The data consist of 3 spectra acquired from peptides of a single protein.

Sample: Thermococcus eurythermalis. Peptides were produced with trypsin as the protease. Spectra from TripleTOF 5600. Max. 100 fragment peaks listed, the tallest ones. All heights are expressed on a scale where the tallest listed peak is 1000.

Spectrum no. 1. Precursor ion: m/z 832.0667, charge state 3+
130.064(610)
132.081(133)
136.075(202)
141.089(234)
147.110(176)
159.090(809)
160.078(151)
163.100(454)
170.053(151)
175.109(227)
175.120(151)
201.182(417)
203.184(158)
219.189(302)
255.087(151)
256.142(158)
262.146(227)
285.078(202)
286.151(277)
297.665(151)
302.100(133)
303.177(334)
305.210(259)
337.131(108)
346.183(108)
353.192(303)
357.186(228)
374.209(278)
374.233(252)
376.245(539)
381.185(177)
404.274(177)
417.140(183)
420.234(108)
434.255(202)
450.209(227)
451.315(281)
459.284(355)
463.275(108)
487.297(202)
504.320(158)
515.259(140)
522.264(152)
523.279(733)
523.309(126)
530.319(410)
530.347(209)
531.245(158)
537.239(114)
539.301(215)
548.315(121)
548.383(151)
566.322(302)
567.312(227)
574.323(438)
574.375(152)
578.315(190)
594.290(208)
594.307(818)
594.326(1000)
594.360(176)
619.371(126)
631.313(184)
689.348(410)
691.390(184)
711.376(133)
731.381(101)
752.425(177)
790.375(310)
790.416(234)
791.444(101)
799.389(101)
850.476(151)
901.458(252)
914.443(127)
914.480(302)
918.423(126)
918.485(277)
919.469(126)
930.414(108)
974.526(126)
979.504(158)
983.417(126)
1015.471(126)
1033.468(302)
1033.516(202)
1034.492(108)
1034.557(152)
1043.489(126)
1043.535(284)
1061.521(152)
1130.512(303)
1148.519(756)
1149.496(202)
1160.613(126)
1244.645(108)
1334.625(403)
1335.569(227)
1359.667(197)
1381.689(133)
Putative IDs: {"(itraq8)-AM(ox)APPWSVWDDQTDSLAQR": "high, 99%"}
Fragment matches: 175.120 y1; 303.177 y2; 374.209 y3; 487.297 y4; 574.323 y5; 689.348 y6; 790.416 y7; 1148.519 y10; 376.245 b1; 523.279 b2; 594.326 b3; 974.526 b6; 1061.521 b7; 1160.613 b8; 286.151 y2-NH3; 357.186 y3-NH3; 1015.471 y9-H2O; 1130.512 y10-H2O; 459.284 b2-CH4SO; 530.319 b3-CH4SO; 1043.535 b7-H2O; 566.322 a3; 417.140 internal-WDD; 159.090 W immonium; 305.210 whole tag

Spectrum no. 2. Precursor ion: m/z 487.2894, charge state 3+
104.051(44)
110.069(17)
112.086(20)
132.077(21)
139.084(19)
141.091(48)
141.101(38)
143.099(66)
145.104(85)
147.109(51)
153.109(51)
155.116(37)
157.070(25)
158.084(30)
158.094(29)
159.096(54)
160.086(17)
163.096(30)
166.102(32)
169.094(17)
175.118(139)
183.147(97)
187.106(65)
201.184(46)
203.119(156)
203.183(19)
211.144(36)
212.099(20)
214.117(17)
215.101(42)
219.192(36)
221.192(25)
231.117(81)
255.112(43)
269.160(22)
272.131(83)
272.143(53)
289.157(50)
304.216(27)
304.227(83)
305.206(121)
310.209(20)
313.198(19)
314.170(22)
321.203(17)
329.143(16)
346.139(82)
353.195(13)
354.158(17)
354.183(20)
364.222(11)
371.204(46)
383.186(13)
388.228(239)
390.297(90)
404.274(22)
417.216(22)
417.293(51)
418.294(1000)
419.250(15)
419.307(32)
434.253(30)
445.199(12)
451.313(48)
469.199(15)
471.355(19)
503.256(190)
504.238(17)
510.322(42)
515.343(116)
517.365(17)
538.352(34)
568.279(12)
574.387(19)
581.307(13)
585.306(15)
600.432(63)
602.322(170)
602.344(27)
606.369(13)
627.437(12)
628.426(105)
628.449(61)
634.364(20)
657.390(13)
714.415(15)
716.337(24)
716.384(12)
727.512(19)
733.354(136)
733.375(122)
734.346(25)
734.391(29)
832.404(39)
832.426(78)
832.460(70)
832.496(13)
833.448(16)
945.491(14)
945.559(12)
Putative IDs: {"(itraq8)-LPIVMVDVNR": "high, 99%"}
Fragment matches: 175.118 y1; 289.157 y2; 388.228 y3; 503.256 y4; 602.322 y5; 733.375 y6; 832.426 y7; 418.294 b1; 515.343 b2; 628.426 b3; 727.512 b4; 158.094 y1-NH3; 272.131 y2-NH3; 371.204 y3-NH3; 585.306 y5-NH3; 716.337 y6-NH3; 390.297 a1; 600.432 a3; 183.147 internal-PI-CO; 187.106 internal-VD-CO; 203.119 internal-VM-CO; 211.144 internal-PI; 214.117 internal-VN; 215.101 internal-VD; 231.117 internal-VM; 310.209 internal-PIV; 314.170 internal-VDV; 329.143 internal-DVN; 346.139 internal-MVD; 104.051 M immonium; 112.086 R-NH3 immonium

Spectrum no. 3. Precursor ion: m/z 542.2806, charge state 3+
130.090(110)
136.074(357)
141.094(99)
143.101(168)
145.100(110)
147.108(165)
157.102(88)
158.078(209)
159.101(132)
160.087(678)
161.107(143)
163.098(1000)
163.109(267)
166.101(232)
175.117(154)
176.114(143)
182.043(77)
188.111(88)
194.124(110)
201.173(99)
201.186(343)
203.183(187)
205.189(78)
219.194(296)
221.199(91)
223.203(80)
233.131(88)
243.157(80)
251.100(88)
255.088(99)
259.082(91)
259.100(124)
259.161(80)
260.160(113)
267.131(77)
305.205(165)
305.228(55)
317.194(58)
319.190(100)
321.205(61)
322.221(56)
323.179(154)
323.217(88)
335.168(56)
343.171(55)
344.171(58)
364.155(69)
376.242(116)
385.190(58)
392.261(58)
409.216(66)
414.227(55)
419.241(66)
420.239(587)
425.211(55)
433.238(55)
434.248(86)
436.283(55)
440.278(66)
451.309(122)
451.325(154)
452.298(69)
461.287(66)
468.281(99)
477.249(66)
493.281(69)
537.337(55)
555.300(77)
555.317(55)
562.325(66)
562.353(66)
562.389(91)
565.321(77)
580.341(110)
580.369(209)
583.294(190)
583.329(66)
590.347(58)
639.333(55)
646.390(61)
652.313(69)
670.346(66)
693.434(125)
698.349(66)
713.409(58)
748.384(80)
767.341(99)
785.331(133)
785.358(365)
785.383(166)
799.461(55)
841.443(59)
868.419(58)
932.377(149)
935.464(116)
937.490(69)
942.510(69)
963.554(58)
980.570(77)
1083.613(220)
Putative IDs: {"(itraq8)-DYSDM(ox)IEK(itraq8)": "high, 99%"}
Fragment matches: 451.325 y1; 580.369 y2; 693.434 y3; 420.239 b1; 583.294 b2; 670.346 b3; 785.358 b4; 562.353 y2-H2O; 937.490 y5-H2O; 652.313 b3-H2O; 767.341 b4-H2O; 555.300 a2; 136.074 Y immonium

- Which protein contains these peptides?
  Pyruvate ferredoxin oxidoreductase (porA, A0A097QRP6).

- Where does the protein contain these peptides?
  LPIVMVDVNR (105-114), AMAPPWSVWDDQTDSLAQR (115-133), DYSDMIEK (253-260).

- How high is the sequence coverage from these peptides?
  Of 396 residues, they cover 37 (9%).